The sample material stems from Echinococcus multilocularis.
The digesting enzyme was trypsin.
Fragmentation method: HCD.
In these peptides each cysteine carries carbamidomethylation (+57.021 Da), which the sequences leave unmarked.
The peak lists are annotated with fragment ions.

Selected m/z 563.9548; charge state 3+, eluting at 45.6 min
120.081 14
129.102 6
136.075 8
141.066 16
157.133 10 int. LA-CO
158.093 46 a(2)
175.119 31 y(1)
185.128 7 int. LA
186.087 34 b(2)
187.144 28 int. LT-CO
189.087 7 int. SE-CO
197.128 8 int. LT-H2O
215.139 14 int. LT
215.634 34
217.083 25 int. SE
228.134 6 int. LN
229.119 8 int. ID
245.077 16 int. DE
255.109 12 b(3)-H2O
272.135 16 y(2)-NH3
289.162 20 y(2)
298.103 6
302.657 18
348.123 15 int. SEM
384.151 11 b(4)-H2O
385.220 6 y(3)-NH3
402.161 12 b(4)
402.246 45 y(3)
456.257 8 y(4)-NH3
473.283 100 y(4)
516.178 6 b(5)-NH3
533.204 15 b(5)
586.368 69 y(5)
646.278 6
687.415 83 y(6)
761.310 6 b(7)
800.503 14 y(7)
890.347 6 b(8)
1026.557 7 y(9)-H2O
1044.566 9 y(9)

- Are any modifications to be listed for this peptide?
  No modifications to list.

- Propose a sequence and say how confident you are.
  NASEMIDELTLALNR [secure]

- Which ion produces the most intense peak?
  The m/z 473.283 peak is y(4), meaning the last 4 residues (ALNR), charge 1+.

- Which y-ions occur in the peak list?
  y1, y2, y3, y4, y5, y6, y7 and y9.

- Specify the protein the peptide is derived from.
  ATP synthase subunit gamma, mitochondrial (EmuJ_000115600, A0A087VYT8), residues 261 to 275.